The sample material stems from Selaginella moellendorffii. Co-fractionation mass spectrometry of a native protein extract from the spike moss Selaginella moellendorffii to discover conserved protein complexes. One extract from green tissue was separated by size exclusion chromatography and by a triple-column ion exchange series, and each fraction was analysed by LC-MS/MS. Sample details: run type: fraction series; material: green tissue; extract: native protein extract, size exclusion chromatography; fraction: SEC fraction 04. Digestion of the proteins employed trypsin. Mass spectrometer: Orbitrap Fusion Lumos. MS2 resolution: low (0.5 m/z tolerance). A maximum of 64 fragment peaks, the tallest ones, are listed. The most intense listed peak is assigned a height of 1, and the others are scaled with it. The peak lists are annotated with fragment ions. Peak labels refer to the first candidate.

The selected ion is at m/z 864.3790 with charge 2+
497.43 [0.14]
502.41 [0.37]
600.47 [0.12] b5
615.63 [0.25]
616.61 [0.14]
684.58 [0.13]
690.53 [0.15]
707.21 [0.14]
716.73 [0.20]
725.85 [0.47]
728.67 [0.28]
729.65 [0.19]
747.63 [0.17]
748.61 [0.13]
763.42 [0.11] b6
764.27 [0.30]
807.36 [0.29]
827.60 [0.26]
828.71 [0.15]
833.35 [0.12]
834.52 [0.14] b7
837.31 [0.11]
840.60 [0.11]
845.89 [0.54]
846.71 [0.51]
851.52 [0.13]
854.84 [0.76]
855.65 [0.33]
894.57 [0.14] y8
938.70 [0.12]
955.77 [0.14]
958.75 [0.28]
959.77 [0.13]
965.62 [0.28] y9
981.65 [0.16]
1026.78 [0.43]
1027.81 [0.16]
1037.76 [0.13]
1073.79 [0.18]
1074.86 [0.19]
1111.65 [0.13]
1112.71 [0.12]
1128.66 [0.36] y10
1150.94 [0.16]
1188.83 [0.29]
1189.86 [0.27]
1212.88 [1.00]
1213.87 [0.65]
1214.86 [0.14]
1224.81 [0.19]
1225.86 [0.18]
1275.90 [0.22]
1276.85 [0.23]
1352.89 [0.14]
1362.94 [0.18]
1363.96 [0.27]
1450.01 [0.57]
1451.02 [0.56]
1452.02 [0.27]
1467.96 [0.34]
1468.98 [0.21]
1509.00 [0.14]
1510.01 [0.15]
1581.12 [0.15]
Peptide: DENQLYAFADDSSPR, high
PTMs: none
Calculated monoisotopic mass: 1726.7435 Da
Mass error: -0.0 ppm
Intensity explained: 7%
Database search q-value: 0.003